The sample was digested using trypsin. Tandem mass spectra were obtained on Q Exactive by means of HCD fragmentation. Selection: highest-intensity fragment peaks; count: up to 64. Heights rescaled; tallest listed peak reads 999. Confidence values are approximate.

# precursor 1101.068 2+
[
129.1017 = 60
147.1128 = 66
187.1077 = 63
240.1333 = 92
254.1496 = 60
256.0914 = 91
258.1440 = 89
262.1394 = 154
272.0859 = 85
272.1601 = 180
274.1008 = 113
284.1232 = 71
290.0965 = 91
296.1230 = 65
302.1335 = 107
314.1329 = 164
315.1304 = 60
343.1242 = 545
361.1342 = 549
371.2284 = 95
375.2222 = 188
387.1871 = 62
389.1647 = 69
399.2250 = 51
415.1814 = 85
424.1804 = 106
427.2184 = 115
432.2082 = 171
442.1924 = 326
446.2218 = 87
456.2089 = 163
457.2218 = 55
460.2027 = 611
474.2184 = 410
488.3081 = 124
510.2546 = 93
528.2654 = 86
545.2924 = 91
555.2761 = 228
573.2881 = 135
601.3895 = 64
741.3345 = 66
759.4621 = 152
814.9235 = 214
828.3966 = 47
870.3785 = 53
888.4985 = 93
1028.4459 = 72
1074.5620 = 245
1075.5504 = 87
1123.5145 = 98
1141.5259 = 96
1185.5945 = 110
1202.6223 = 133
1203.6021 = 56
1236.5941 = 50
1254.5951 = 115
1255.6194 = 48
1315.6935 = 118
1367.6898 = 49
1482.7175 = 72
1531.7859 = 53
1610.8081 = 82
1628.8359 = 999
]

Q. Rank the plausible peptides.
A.
1) VSDSAIPSEIQGEEGTLIIDK, 99%

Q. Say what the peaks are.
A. 129.1017 [y1-H2O], 147.1128 [y1], 187.1077 [b2], 254.1496 [int(SAI-H2O)], 256.0914 [int(DSA-H2O)], 262.1394 [y2], 272.0859 [int(SDS-H2O)], 272.1601 [int(SAI)], 274.1008 [int(DSA)], 284.1232 [b3-H2O], 290.0965 [int(SDS)], 296.1230 [int(PSE-H2O)], 302.1335 [b3], 314.1329 [int(PSE)], 315.1304 [int(QGE)], 361.1342 [int(SDSA)], 375.2222 [y3], 387.1871 [int(DSAI)], 389.1647 [b4], 427.2184 [int(IPSE)], 432.2082 [a5], 442.1924 [b5-H2O], 460.2027 [b5], 488.3081 [y4], 545.2924 [a6], 555.2761 [b6-H2O], 573.2881 [b6], 601.3895 [y5], 759.4621 [y7], 814.9235 [y15++], 888.4985 [y8], 1074.5620 [y10], 1185.5945 [y11-NH3], 1202.6223 [y11], 1315.6935 [y12], 1531.7859 [y14], 1610.8081 [y15-H2O], 1628.8359 [y15]

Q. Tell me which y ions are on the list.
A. y1, y2, y3, y4, y5, y7, y8, y10, y11, y12, y14 and y15.

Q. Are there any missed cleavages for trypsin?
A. None.